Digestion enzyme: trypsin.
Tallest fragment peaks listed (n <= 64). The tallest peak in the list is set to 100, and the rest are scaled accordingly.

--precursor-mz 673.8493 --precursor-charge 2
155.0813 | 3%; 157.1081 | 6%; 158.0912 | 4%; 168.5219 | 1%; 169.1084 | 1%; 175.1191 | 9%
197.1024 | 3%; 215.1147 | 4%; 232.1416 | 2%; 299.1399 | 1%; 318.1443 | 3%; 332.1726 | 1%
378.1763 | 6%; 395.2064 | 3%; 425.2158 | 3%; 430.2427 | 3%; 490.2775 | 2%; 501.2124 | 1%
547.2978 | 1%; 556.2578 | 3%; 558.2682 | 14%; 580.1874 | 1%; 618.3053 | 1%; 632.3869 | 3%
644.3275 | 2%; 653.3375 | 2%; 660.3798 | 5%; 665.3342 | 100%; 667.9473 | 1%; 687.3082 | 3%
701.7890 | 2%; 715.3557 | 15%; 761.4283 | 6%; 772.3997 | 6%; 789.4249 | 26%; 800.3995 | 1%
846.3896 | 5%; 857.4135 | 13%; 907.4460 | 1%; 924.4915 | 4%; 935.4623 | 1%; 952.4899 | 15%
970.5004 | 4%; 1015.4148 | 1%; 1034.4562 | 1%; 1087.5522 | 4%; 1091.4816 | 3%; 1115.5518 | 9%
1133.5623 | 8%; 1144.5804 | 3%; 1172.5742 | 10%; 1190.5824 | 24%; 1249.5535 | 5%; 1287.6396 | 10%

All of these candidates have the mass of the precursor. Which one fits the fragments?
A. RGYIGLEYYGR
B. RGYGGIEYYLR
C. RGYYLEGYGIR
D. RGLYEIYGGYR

Answer A: RGYIGLEYYGR. Tally of matched b and y ions: 17 for A, 5 for B, 6 for C and 8 for D.

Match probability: 0.99
Peak annotations: 175.1191 (y(1)), 232.1416 (y(2)), 395.2064 (y(3)), 558.2682 (y(4)), 687.3082 (y(5)), 800.3995 (y(6)), 857.4135 (y(7)), 970.5004 (y(8)), 1133.5623 (y(9)), 1190.5824 (y(10)), 490.2775 (b(4)), 547.2978 (b(5)), 660.3798 (b(6)), 789.4249 (b(7)), 952.4899 (b(8)), 1115.5518 (b(9)), 1172.5742 (b(10)), 157.1081 (y(1)-H2O), 158.0912 (y(1)-NH3), 215.1147 (y(2)-NH3), 378.1763 (y(3)-NH3), 197.1024 (b(2)-NH3), 772.3997 (b(7)-NH3), 935.4623 (b(8)-NH3), 632.3869 (a(6)), 761.4283 (a(7)), 924.4915 (a(8)), 1087.5522 (a(9)), 1144.5804 (a(10)), 665.3342 (p-NH3^2)